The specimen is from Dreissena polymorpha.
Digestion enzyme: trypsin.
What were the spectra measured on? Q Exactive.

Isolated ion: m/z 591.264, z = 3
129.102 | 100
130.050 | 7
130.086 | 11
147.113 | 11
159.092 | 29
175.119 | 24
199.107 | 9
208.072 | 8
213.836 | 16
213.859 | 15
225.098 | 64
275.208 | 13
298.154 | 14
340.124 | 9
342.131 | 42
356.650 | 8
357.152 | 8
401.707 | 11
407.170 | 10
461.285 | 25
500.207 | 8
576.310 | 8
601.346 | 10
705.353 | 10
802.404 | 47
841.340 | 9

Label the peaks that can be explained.
y1 +K	147.113
y2 +K	275.208
y3 +W	461.285
y4 +D	576.310
y5 +E	705.353
y6 +P	802.404
y6²⁺	401.707
b2 +SH	225.098
b3 +D	340.124
b6²⁺ +KED	356.650
b7 +E	841.340
y1-H2O	129.102
y1-NH3	130.086
int(PED)	342.131
immonium W	159.092

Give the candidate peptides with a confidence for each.
SHDKEDEEPEDWKK
Match confidence: 99%
Other contenders: none close

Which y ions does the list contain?
y1, y2, y3, y4, y5 and y6.

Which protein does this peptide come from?
Uncharacterized protein (DPMN_045064, A0A9D4HX05), residues 102 to 115.

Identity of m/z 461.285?
Peak at m/z 461.285, assigned y3: the last 3 residues (WKK), charge 1+.